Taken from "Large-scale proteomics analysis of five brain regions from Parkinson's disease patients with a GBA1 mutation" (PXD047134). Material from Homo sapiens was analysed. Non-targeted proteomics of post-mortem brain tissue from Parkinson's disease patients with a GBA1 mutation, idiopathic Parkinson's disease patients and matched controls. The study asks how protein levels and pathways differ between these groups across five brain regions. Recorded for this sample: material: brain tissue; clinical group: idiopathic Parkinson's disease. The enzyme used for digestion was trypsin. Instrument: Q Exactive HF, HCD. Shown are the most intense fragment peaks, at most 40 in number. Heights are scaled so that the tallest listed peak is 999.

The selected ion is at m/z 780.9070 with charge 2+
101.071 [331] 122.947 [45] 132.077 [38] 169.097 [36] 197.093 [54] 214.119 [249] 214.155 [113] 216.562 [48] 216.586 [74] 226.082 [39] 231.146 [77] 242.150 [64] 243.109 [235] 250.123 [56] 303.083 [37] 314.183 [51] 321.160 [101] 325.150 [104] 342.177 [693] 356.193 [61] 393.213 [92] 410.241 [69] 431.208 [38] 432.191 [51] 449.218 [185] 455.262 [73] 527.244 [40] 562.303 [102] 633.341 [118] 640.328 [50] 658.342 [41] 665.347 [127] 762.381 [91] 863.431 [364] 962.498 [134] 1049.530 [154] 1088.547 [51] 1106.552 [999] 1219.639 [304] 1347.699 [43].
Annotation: [(250.12, "y2 +CK"), (321.16, "y3 +A"), (449.22, "y4 +Q"), (562.30, "y5 +I"), (633.34, "y6 +A"), (762.38, "y7 +E"), (863.43, "y8 +T"), (962.50, "y9 +V"), (1049.53, "y10 +S"), (1106.55, "y11 +G"), (1219.64, "y12 +I"), (1347.70, "y13 +Q"), (214.12, "b2 +VN"), (342.18, "b3 +Q"), (455.26, "b4 +I"), (431.21, "y4-H2O"), (432.19, "y4-NH3"), (1088.55, "y11-H2O"), (665.35, "y13-H2O^2"), (197.09, "b2-NH3"), (325.15, "b3-NH3"), (314.18, "a3"), (214.16, "int QI-CO"), (242.15, "int QI"), (243.11, "int NQ"), (356.19, "int NQI"), (101.07, "imm(Q)")]
Putative IDs:
1) VNQIGSVTEAIQACK, probability 0.99
PTMs: none
Theoretical neutral mass: 1559.7977 Da
Matched intensity: 88%
Observed mass: 1559.799 Da
Order not fixed by the main ion series: V1-N2, C14-K15